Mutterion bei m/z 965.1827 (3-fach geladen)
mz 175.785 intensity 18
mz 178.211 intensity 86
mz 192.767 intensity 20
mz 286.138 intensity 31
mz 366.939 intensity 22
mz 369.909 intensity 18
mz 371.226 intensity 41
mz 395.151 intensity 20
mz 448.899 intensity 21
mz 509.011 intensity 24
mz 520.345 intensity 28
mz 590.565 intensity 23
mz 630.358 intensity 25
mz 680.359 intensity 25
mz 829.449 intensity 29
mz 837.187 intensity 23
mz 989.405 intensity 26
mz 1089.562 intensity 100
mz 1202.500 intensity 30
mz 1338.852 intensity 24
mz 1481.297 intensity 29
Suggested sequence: VEGLPPILVVSTTNDPATPYQAGVDLAR
Reliability: about even
Measured neutral mass: 2892.526 Da
Peak labels:
630.36	y6
829.45	y8
1089.56	y10
286.14	b3

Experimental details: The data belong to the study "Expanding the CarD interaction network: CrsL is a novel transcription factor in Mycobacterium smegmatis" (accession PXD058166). Sample source (organism): Mycolicibacterium smegmatis. Recorded for this sample: material: cells; genotype: wild type (untagged); time: stationary phase (24 h); medium: Middlebrook 7H9 with 0.2% glycerol and 0.05% Tween 80; extract: anti-FLAG immunoprecipitation eluate. The peptides come from proteins digested with trypsin. Which instrument and fragmentation? Orbitrap Fusion Lumos and HCD.